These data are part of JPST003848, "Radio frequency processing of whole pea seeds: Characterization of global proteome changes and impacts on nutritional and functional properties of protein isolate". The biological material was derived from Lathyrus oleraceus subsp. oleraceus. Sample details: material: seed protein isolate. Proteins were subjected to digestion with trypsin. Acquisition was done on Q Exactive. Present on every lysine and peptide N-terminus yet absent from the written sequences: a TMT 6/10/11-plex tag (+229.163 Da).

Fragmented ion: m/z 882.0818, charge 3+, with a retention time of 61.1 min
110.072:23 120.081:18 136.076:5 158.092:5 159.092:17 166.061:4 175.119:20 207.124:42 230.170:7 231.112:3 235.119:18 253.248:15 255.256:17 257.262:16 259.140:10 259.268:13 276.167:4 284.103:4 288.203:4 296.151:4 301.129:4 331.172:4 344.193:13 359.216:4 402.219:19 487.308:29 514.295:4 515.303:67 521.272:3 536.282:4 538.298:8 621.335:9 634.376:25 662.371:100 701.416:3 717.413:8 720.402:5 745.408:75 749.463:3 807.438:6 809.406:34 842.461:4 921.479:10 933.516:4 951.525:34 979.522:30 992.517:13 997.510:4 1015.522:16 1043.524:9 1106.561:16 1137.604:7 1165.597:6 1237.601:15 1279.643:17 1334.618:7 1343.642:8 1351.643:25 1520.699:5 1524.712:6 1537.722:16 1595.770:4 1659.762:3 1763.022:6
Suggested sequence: DGIFM[+15.9949]PHWNMNANSVM[+15.9949]YVTR
Reliability: tentative
Alternative assignments: DGIFM[+15.9949]PHWNM[+15.9949]NANSVMYVTR (tentative)
The fragments leave the site open.
Species: Pisum sativum
Labelled peaks under the best match: 110.072 immonium H; 120.081 immonium F; 136.076 immonium Y; 158.092 y1-NH3; 159.092 immonium W; 175.119 y1; 207.124 internal PH-CO; 230.170 whole tag; 235.119 internal PH; 259.140 y2-NH3; 276.167 y2; 301.129 internal WN; 402.219 b2; 487.308 a3; 515.303 b3; 521.272 y4-NH3; 538.298 y4; 621.335 y5-CH4SO; 634.376 a4; 662.371 b4; 720.402 y6-CH4SO; 745.408 b5-CH4SO; 807.438 y7-CH4SO; 809.406 b5; 842.461 b6-CH4SO; 921.479 y8-CH4SO; 979.522 b7-CH4SO; 992.517 y9-CH4SO; 1015.522 a7; 1043.524 b7; 1106.561 y10-CH4SO; 1165.597 b8-CH4SO; 1237.601 y11-CH4SO; 1279.643 b9-CH4SO; 1343.642 b9; 1351.643 y12-CH4SO; 1537.722 y13-CH4SO; 1595.770 b12-CH4SO; 1659.762 b12